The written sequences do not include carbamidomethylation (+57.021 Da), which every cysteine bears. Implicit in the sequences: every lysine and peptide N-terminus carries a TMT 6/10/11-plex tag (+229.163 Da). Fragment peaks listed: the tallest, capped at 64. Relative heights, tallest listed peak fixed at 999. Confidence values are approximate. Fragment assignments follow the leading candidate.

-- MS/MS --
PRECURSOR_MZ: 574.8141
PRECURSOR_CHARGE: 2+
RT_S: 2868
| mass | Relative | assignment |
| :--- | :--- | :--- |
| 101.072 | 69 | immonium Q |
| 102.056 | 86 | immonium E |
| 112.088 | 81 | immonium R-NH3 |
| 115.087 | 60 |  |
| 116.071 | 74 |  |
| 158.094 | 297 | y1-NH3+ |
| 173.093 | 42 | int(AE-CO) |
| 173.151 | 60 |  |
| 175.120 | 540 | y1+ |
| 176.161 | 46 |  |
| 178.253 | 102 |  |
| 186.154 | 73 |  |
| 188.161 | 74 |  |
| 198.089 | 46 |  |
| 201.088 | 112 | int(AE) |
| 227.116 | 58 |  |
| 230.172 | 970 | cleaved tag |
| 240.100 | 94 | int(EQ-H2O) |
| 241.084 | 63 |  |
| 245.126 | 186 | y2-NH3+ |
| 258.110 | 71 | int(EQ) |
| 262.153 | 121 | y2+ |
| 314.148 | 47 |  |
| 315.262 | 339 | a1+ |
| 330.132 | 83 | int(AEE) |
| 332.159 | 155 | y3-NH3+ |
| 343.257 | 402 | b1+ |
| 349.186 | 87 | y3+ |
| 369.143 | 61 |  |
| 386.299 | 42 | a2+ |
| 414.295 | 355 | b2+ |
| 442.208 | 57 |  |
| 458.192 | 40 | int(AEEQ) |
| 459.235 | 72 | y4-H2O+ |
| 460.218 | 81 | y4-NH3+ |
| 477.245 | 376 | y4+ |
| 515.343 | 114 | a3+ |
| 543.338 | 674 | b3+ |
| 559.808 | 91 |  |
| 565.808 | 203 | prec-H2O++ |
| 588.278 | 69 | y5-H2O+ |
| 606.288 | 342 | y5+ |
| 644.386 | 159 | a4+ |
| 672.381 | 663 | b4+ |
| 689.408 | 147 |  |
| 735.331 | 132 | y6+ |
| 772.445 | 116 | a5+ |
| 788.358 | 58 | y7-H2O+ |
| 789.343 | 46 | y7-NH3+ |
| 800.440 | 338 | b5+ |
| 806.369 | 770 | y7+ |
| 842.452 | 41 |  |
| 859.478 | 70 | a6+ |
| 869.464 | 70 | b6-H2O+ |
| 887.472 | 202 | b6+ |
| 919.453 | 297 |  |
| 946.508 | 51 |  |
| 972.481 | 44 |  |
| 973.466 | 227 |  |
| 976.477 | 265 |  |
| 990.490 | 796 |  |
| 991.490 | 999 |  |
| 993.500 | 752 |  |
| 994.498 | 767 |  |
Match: IAEEQSSR (confident, 99%)
Mass error: +8.7 ppm
Intensity explained: 62%
Bond coverage: 7 of 7
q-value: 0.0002
Source protein: ABC transporter related (Dhaf_3220, B8G1I7)
Residues: 535-542
Taxon: Desulfitobacterium hafniense

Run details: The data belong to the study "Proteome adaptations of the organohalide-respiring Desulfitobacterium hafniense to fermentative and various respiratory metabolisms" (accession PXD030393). The specimen is from Desulfitobacterium hafniense DCB-2. Sample details: strain: DCB-2; material: cells; extract: OFF-Gel peptide fraction; fraction: 02. Digest: trypsin. Setup: Orbitrap Fusion Lumos, HCD.